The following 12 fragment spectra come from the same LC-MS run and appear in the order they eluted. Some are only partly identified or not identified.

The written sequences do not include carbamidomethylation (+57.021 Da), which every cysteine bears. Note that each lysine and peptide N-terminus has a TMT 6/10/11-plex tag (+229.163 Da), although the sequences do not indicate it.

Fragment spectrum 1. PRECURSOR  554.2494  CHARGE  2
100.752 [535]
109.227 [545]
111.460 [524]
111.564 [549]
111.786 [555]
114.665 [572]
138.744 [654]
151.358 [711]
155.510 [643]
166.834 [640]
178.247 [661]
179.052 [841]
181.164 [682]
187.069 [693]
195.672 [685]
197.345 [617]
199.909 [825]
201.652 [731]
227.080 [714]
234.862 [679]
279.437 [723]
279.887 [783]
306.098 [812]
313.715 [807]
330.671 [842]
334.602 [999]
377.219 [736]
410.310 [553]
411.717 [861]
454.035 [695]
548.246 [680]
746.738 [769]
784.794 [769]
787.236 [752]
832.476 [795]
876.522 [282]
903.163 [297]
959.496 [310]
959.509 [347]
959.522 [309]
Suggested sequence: none found

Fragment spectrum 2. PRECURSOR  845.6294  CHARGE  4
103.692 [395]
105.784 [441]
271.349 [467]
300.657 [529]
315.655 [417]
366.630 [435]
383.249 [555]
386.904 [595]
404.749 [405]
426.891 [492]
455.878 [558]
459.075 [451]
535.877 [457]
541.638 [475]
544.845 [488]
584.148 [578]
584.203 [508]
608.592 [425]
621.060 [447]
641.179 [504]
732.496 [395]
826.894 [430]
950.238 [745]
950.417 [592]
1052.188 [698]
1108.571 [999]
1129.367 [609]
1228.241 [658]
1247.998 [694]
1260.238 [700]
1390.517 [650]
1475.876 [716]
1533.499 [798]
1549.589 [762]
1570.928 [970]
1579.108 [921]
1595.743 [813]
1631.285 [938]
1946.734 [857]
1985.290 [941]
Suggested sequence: not identified

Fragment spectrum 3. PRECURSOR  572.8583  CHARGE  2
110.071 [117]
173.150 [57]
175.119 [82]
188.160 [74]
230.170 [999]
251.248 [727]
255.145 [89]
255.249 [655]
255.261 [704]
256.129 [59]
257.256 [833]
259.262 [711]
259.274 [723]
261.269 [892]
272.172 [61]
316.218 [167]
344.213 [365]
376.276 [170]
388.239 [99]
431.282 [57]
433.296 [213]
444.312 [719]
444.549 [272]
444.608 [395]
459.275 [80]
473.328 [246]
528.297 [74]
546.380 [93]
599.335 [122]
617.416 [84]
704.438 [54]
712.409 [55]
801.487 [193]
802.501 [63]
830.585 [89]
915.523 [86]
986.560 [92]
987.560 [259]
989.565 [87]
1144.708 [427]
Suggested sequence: NPSAIGK
Confidence in the match: 90%
Runners-up: n/a
PTMs: only the fixed ones | Intensity explained: 24%
Assignments:
230.170,whole tag
316.218,a1
344.213,b1
376.276,y1
433.296,y2
528.297,b3
546.380,y3
599.335,b4
617.416,y4
712.409,b5
1144.708,prec

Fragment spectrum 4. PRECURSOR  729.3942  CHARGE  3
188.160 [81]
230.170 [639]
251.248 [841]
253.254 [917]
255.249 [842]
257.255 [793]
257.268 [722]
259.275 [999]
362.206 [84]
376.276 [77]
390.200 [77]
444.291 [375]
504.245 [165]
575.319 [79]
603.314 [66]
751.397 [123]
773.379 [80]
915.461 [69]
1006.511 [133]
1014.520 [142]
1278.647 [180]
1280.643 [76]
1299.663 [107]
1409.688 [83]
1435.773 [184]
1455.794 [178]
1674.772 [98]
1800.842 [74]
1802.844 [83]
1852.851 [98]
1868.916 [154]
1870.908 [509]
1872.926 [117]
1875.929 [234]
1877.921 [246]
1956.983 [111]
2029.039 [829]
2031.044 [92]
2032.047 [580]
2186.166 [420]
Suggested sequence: no confident match

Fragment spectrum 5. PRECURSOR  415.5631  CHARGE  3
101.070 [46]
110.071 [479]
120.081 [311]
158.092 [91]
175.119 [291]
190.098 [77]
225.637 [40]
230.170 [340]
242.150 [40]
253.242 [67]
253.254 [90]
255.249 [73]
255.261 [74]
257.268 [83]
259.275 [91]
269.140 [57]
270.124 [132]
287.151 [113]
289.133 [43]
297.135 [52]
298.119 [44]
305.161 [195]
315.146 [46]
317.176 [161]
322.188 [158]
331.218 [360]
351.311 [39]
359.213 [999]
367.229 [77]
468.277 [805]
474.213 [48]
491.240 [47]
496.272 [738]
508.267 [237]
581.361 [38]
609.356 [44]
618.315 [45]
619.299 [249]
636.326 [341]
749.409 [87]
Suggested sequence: EHIQWFR
Confidence in the match: 95%
Runners-up: n/a
PTMs: only the fixed ones | Intensity explained: 83%
Assignments:
101.070,Imm-Q
110.071,Imm-H
120.081,Imm-F
158.092,y1-NH3
175.119,y1
230.170,whole tag
242.150,internal-IQ
287.151,internal-QW-CO
305.161,y2-NH3
315.146,internal-QW
322.188,y2
331.218,a1
359.213,b1
468.277,a2
491.240,y3-NH3
496.272,b2
508.267,y3
581.361,a3
609.356,b3
618.315,y4-H2O
619.299,y4-NH3
636.326,y4
749.409,y5

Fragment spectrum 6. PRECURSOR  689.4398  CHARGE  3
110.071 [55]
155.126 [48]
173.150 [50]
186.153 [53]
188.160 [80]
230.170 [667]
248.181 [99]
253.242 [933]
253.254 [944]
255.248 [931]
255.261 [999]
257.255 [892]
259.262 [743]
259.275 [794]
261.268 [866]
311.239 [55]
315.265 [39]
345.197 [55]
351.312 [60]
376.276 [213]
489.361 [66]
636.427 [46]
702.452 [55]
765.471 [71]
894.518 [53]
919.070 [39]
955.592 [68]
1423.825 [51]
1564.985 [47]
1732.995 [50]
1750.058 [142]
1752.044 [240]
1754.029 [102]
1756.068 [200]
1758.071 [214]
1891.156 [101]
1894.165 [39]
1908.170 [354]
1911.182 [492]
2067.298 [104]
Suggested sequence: DKLKEEFLK
Confidence in the match: 90%
Runners-up: n/a
PTMs: only the fixed ones | Intensity explained: 11%
Assignments:
230.170,whole tag
345.197,b1
376.276,y1
489.361,y2
636.427,y3
702.452,b2
765.471,y4
894.518,y5

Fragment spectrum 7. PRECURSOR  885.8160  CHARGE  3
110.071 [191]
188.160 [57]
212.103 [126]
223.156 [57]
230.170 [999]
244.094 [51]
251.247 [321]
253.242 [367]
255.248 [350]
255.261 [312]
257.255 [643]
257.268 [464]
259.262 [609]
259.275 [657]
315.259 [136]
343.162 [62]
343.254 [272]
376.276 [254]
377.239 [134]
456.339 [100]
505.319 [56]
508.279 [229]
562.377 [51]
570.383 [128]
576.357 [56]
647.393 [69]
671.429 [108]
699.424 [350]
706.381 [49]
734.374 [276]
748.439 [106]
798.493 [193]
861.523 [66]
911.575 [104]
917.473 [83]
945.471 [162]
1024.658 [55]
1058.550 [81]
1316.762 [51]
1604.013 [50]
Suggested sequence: FMPEPNLPPLHLFDSESVK
Confidence in the match: 85%
Runners-up: n/a
PTMs: only the fixed ones | Intensity explained: 30%
Assignments:
110.071,Imm-H
230.170,whole tag
376.276,y1
377.239,b1
508.279,b2
562.377,y3
706.381,a4
734.374,b4
917.473,a6
945.471,b6
1058.550,b7
Probable second peptide in the scan: LLNEVLLTAAEK (2+), giving b2 456.339, y2 505.319, b3 570.383, y3 576.357, y4 647.393, b4 699.424, y5 748.439, b5 798.493, y6 861.523, b6 911.575, b7 1024.658, y10 1316.762

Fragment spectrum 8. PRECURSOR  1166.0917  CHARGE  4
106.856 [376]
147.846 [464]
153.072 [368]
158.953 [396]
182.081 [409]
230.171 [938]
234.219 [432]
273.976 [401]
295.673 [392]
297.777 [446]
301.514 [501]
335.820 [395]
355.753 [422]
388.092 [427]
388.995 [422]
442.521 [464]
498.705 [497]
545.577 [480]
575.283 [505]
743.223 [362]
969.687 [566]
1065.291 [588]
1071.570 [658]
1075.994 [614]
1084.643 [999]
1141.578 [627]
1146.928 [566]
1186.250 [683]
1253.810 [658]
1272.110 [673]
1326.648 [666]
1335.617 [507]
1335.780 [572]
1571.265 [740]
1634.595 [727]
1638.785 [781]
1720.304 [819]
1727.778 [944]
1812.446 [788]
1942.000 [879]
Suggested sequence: unidentified

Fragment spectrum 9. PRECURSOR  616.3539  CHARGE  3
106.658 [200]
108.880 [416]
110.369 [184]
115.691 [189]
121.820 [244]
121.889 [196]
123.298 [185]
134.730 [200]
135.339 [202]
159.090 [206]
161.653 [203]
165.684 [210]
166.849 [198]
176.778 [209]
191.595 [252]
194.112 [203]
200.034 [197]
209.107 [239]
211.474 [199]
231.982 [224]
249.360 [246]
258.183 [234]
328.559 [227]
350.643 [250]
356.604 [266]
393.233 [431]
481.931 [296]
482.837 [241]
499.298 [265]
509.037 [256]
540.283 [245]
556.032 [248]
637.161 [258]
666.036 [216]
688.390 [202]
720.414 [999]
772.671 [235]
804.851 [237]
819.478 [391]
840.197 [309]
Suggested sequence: YIVDVLSELSPLNR
Confidence in the match: 50%
Runners-up: n/a
Assignments:
393.233,b1
499.298,y4
720.414,b4
819.478,b5

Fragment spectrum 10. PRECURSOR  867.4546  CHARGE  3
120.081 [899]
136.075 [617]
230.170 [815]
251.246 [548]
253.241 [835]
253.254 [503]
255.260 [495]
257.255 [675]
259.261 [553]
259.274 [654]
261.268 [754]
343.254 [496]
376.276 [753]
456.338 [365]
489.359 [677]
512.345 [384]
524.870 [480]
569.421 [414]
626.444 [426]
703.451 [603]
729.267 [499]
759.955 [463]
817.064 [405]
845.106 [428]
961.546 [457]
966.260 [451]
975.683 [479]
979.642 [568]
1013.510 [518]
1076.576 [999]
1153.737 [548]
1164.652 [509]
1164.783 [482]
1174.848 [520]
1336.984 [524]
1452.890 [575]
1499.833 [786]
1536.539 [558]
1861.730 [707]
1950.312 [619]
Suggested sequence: no confident match

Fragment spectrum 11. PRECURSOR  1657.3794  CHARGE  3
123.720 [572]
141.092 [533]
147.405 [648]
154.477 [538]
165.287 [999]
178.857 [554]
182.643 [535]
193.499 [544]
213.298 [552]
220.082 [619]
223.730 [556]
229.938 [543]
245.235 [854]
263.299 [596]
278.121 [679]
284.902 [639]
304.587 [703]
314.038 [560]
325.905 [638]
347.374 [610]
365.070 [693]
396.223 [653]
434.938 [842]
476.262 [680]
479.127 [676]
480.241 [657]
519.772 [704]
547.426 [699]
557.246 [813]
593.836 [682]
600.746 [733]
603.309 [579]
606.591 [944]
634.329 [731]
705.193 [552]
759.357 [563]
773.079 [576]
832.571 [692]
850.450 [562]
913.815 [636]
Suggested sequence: no peptide assigned

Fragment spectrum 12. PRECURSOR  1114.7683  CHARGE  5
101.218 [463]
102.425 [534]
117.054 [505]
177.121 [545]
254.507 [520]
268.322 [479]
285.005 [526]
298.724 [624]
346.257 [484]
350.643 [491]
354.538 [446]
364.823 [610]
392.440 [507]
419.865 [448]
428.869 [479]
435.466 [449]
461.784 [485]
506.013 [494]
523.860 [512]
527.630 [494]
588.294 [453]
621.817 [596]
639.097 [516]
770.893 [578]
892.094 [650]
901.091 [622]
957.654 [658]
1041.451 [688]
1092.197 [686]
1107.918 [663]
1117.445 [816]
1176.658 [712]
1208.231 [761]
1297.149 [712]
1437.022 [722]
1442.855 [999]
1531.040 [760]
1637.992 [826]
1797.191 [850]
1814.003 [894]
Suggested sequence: unknown

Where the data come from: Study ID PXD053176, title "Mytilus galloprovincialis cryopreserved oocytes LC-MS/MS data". This sample is of Mytilus galloprovincialis origin. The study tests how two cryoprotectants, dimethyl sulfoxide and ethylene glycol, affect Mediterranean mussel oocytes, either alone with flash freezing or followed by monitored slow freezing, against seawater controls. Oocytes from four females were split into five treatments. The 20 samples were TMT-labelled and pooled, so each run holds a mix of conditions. Proteins were cut into peptides with trypsin. Recorded on LTQ Orbitrap Elite.